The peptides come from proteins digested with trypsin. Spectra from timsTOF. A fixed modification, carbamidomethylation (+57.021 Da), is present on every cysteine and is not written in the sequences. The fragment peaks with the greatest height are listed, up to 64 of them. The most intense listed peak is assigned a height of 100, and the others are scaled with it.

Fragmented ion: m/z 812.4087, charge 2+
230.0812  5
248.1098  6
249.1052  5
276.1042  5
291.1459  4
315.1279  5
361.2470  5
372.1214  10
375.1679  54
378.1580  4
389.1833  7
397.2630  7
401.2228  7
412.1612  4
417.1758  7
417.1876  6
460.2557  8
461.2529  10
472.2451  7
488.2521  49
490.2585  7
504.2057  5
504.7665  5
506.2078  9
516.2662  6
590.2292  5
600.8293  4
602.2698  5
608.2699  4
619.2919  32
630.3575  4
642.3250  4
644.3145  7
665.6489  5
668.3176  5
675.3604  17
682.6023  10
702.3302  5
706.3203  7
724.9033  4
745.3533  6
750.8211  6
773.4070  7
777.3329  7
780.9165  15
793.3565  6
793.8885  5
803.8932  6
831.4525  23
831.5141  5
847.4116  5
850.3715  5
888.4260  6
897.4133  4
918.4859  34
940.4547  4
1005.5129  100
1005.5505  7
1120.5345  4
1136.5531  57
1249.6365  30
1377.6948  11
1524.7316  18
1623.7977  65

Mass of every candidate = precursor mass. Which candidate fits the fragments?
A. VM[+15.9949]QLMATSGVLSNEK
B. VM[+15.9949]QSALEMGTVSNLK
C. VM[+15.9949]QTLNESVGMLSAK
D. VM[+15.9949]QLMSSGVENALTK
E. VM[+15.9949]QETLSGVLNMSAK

D, VM[+15.9949]QLMSSGVENALTK. The number of matched b and y ions is 8 for A, 4 for B, 4 for C, 15 for D and 5 for E.

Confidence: almost certain
Matched peaks:
| m/z | ion |
|---|---|
| 315.1279 | internal-ENA |
| 361.2470 | y3 |
| 375.1679 | b3 |
| 389.1833 | internal-M[+15.9949]QL |
| 460.2557 | a4 |
| 488.2521 | b4 |
| 602.2698 | b5-17 |
| 619.2919 | b5 |
| 642.3250 | b6-64 |
| 675.3604 | y6 |
| 706.3203 | b6 |
| 793.3565 | b7 |
| 803.8932 | prec-17^2 |
| 831.4525 | y8 |
| 850.3715 | b8 |
| 918.4859 | y9 |
| 1005.5129 | y10 |
| 1136.5531 | y11 |
| 1249.6365 | y12 |
| 1377.6948 | y13 |
| 1524.7316 | y14 |
| 1623.7977 | prec |